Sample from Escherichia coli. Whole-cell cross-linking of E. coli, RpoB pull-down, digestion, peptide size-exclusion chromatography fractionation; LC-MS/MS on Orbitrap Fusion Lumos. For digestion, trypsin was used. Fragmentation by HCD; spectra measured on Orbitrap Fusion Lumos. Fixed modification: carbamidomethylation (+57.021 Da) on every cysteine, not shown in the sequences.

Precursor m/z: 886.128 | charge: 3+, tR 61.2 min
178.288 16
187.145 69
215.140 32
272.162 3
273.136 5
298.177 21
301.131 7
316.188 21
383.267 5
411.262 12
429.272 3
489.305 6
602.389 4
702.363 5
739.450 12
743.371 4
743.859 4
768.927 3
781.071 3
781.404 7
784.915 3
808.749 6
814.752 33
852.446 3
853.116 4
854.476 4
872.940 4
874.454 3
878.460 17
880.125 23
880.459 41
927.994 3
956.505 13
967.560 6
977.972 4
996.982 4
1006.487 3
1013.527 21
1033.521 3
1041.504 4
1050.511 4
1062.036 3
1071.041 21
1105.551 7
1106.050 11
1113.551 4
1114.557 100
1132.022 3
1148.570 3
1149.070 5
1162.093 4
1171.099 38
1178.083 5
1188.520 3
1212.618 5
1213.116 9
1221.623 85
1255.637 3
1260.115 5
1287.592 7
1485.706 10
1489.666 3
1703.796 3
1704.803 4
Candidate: TLTISDNGVGMTRDEVIDHLGTIAK
Chance of being right: 0.99
Modifications: none | Chemical formula: C112H190N32O40S | Explained intensity: 82% | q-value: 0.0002 | Protein: Chaperone protein HtpG (htpG, P0A6Z5) | Position in protein: 75-99 | Protein's organism: Escherichia coli | Neutral mass: 2655.362 Da
Fragment matches: y21^2 (1114.557), y23^2 (1221.623), a2 (187.145), precursor-NH3^3 (880.459), y22^2 (1171.099), y23^3 (814.752), b2 (215.140), precursor-H2O^3 (880.125), y20^2 (1071.041), y19^2 (1013.527), b3-H2O (298.177), b3 (316.188), y16^2 (878.460), y18^2 (956.505), b4-H2O (411.262), y7 (739.450), y21-NH3^2 (1106.050), y23-NH3^2 (1213.116), y21-H2O^2 (1105.551), y22^3 isotope (781.404), y9 (967.560), y5 (489.305), y23-H2O^2 (1212.618), y8 (854.476), y6 (602.389), y22-H2O^2 (1162.093), y20-H2O^2 (1062.036), y24^3 (852.446), y17^2 (927.994), y22^3 (781.071), internal LGT (272.162), b24^2 (1255.637), b4 (429.272)